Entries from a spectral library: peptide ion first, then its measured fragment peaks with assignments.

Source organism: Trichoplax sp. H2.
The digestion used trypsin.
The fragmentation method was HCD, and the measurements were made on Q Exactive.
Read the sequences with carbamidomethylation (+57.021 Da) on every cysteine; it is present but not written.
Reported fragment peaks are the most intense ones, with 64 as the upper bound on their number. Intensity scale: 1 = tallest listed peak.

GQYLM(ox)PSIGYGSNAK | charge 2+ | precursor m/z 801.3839
110.390 ... 0.05
129.066 ... 0.06
129.102 ... 0.07 y1-H2O
136.075 ... 0.14 imm Y
141.067 ... 0.04
147.113 ... 0.05 y1
169.060 ... 0.14 b2-NH3
173.128 ... 0.39
175.118 ... 0.07
180.101 ... 0.05
186.087 ... 0.66 b2
199.181 ... 0.04
201.123 ... 0.17 y2-NH3
244.098 ... 0.04
248.601 ... 0.03
249.160 ... 0.06 int(YL-CO)
261.126 ... 0.06 int(LM(ox))
262.871 ... 0.04
277.155 ... 0.05 int(YL)
278.892 ... 0.03
304.130 ... 0.04
332.193 ... 0.05 y3
333.123 ... 0.06
349.150 ... 0.53 b3
387.168 ... 0.04
401.217 ... 0.11 y4-H2O
417.214 ... 0.04
424.186 ... 0.05
427.203 ... 0.04
462.236 ... 0.05 b4
476.244 ... 0.16 y5
496.185 ... 0.06
518.165 ... 0.03
528.245 ... 0.06
545.272 ... 0.05 b5-CH4SO
570.766 ... 0.11 y11++
571.318 ... 0.08
581.276 ... 0.05 a5
591.263 ... 0.03 b5-H2O
609.271 ... 0.13 b5
636.271 ... 0.05
636.773 ... 0.15
639.304 ... 0.05 y6
696.330 ... 0.28 y7
769.387 ... 0.05 precursor-CH4SO++
769.884 ... 0.06 precursor-CH4SO++ isotope
797.395 ... 0.04
809.414 ... 0.06 y8
815.386 ... 0.04
896.442 ... 0.05 y9
934.462 ... 0.04
993.498 ... 1.00 y10
1076.535 ... 0.06 y11-CH4SO
1140.539 ... 0.22 y11
1253.605 ... 0.04 y12
1271.541 ... 0.05
1287.583 ... 0.04
1483.095 ... 0.04
Confidence: firm, 99%

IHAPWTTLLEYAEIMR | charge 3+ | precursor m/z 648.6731
136.075 ... 0.60 imm Y
147.112 ... 0.08
159.091 ... 0.08 imm W
166.061 ... 0.04
167.082 ... 0.04
173.127 ... 0.07
175.118 ... 0.39 y1
185.164 ... 0.05
187.143 ... 0.04 int(TL-CO)
199.180 ... 0.41 int(LL-CO)
201.087 ... 0.07 int(AE)
201.122 ... 0.05
207.113 ... 0.05 int(YA-CO)
213.158 ... 0.04
215.138 ... 0.25 int(TL)
227.175 ... 0.18 int(LL)
229.118 ... 0.04
234.121 ... 0.04
235.106 ... 0.05 int(YA)
243.133 ... 0.21 int(LE)
247.106 ... 0.04
251.150 ... 0.15 b2
260.197 ... 0.05
265.115 ... 0.03
284.139 ... 0.04 int(PW)
289.130 ... 0.06 y2-NH3
306.158 ... 0.18 y2
322.186 ... 0.36 b3
346.137 ... 0.05 int(EYA-H2O)
364.150 ... 0.06 int(EYA)
367.176 ... 0.04
386.197 ... 0.21
395.205 ... 0.13 b7-H2O++
419.242 ... 0.28 b4
420.239 ... 0.05
429.242 ... 0.04
450.212 ... 0.05
451.744 ... 0.21 b8-H2O++
452.252 ... 0.04
461.255 ... 0.05
468.224 ... 0.04
539.257 ... 0.05
548.283 ... 0.46 y4
567.822 ... 0.04
581.305 ... 0.05
605.317 ... 0.05 b5
619.322 ... 0.54 y5
640.337 ... 0.04
771.383 ... 0.06
772.402 ... 0.04
782.382 ... 1.00 y6
784.372 ... 0.04
789.400 ... 0.47 b7-H2O
807.413 ... 0.30 b7
844.999 ... 0.04
859.451 ... 0.14
893.415 ... 0.08 y7-H2O
902.485 ... 0.15 b8-H2O
911.424 ... 0.81 y7
920.494 ... 0.32 b8
1024.509 ... 0.56 y8
1033.581 ... 0.06 b9
1137.593 ... 0.05 y9
1162.627 ... 0.15 b10
Confidence: firm, 99%

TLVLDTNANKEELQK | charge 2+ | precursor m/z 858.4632
122.199 ... 0.04
127.431 ... 0.04
129.102 ... 0.17 y1-H2O
130.086 ... 0.08 y1-NH3
141.508 ... 0.04
147.112 ... 0.09 y1
185.165 ... 0.06
187.144 ... 0.82 a2
211.147 ... 0.04
215.139 ... 1.00 b2
229.000 ... 0.04
241.232 ... 0.04
257.159 ... 0.06 y2-H2O
258.145 ... 0.07 y2-NH3
275.170 ... 0.07 y2
314.207 ... 0.43 b3
328.187 ... 0.05 int(VLD)
388.263 ... 0.05
444.282 ... 0.10
645.318 ... 0.09 y11++
693.345 ... 0.06 y12-NH3++
702.360 ... 0.09
751.401 ... 0.18 y13++
905.247 ... 0.06
959.511 ... 0.05 y8
1174.610 ... 0.05 y10
1289.630 ... 0.22 y11
1290.651 ... 0.16
1402.697 ... 0.09 y12
1403.720 ... 0.07
Confidence: firm, 99%

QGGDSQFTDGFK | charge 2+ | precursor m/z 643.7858
94.899 ... 0.04
96.756 ... 0.15
101.071 ... 0.20 a1
102.055 ... 0.05
108.516 ... 0.03
110.072 ... 0.24
120.081 ... 0.31 imm F
129.102 ... 1.00 y1-H2O
129.198 ... 0.04
130.086 ... 0.30 y1-NH3
136.076 ... 0.14
140.081 ... 0.05
141.065 ... 0.08
147.113 ... 0.48 y1
157.060 ... 0.05
158.092 ... 0.05 a2
168.077 ... 0.08 b2-H2O
169.061 ... 0.15 b2-NH3
173.055 ... 0.05 int(GD)
173.129 ... 0.06
175.119 ... 0.09
185.054 ... 0.05
186.088 ... 0.05 b2
195.088 ... 0.06
195.432 ... 0.04
198.087 ... 0.15 int(SQ-H2O)
202.082 ... 0.07
214.085 ... 0.05
216.098 ... 0.07 int(SQ)
226.082 ... 0.05 b3-NH3
231.096 ... 0.06
240.133 ... 0.06
242.186 ... 0.06
246.974 ... 0.04
258.146 ... 0.04
295.103 ... 0.07
304.861 ... 0.04
327.130 ... 0.05
340.124 ... 0.15 b4-H2O
341.108 ... 0.30 b4-NH3
351.203 ... 0.38 y3
384.258 ... 0.04
395.471 ... 0.04
409.143 ... 0.06
427.156 ... 0.09 b5-H2O
428.142 ... 0.18 b5-NH3
466.229 ... 0.17 y4
538.190 ... 0.05
567.274 ... 0.23 y5
568.350 ... 0.06
573.633 ... 0.04
586.827 ... 0.05
634.778 ... 0.39 precursor-H2O++
714.345 ... 0.43 y6
825.383 ... 0.20 y7-NH3
842.394 ... 0.15 y7
915.519 ... 0.06
918.351 ... 0.08 b9-H2O
929.430 ... 0.18 y8
994.508 ... 0.06
1044.553 ... 0.08
1158.516 ... 0.07 y11
Confidence: firm, 99%

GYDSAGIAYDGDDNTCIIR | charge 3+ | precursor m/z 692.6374
96.759 ... 0.12
101.071 ... 0.03
102.055 ... 0.14
104.053 ... 0.03
114.055 ... 0.05
120.081 ... 0.19
127.086 ... 0.03
129.102 ... 0.29
130.086 ... 0.14
133.043 ... 0.04 imm C(cam)
136.076 ... 1.00 imm Y
143.118 ... 0.14 int(GI-CO)
147.112 ... 0.16
157.133 ... 0.03
159.076 ... 0.03 int(SA)
159.091 ... 0.04
171.113 ... 0.09 int(GI)
173.055 ... 0.04 int(DG)
173.091 ... 0.04
173.128 ... 0.05
175.118 ... 0.29 y1
186.123 ... 0.04
193.097 ... 0.39 a2
198.086 ... 0.04 int(NT-H2O)
200.138 ... 0.04
201.123 ... 0.03
203.067 ... 0.04 int(DS)
204.134 ... 0.04
207.113 ... 0.31 int(AY-CO)
216.097 ... 0.10 int(NT)
219.113 ... 0.03
221.091 ... 0.06 b2
235.106 ... 0.10 int(AY)
240.134 ... 0.03
242.149 ... 0.11 int(AGI)
244.093 ... 0.04
244.128 ... 0.09
251.102 ... 0.04 int(YD-CO)
259.091 ... 0.03
261.158 ... 0.06
261.971 ... 0.05
274.120 ... 0.03 int(CI)
279.097 ... 0.17 int(YD)
288.202 ... 0.20 y2
319.159 ... 0.05
331.123 ... 0.05 int(DNT)
336.118 ... 0.11 b3
350.135 ... 0.04 int(AYD)
401.286 ... 0.05 y3
403.109 ... 0.03 int(DGDD)
428.704 ... 0.04
432.242 ... 0.03
551.216 ... 0.04
561.315 ... 0.18 y4
662.367 ... 0.05 y5
730.554 ... 0.03
891.432 ... 0.12 y7
892.418 ... 0.04
910.410 ... 0.05
953.434 ... 0.03
1027.429 ... 0.04
1063.471 ... 0.16 y9
1161.474 ... 0.05 y10-NH3
1178.500 ... 0.11 y10
Confidence: firm, 99%

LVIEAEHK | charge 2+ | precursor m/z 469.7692
70.066 ... 0.13
72.078 ... 0.03
72.081 ... 0.50 imm V
74.061 ... 0.02
84.045 ... 0.11 imm E-H2O
84.081 ... 0.23 imm K-NH3
84.120 ... 0.02
86.097 ... 1.00 imm L/I
86.102 ... 0.03
87.056 ... 0.02
88.040 ... 0.03
91.537 ... 0.01
96.757 ... 0.15
101.071 ... 0.02
101.856 ... 0.01
102.055 ... 0.09 imm E
104.053 ... 0.03
110.071 ... 0.13 imm H
120.081 ... 0.07
129.065 ... 0.02
129.102 ... 0.30 y1-H2O
130.086 ... 0.06 y1-NH3
133.043 ... 0.02
136.075 ... 0.09
138.268 ... 0.01
147.112 ... 0.10 y1
152.476 ... 0.01
156.076 ... 0.02
165.535 ... 0.02
173.129 ... 0.15
175.118 ... 0.14
185.165 ... 0.72 a2
187.144 ... 0.03
197.128 ... 0.02
201.124 ... 0.05
202.804 ... 0.01
208.901 ... 0.01
213.159 ... 0.32 b2
215.140 ... 0.02
221.727 ... 0.02
244.165 ... 0.03
246.156 ... 0.02
252.783 ... 0.02
266.161 ... 0.02 y2-H2O
284.171 ... 0.08 y2
332.163 ... 0.01
333.188 ... 0.07
363.693 ... 0.03 y6++
401.208 ... 0.03
405.223 ... 0.09
430.186 ... 0.02
446.271 ... 0.10
449.763 ... 0.02
461.234 ... 0.02
465.787 ... 0.02
472.253 ... 0.02
484.248 ... 0.05 y4
552.272 ... 0.02
575.313 ... 0.03
580.279 ... 0.02
613.293 ... 0.07 y5
726.376 ... 0.10 y6
926.037 ... 0.02
Confidence: firm, 98%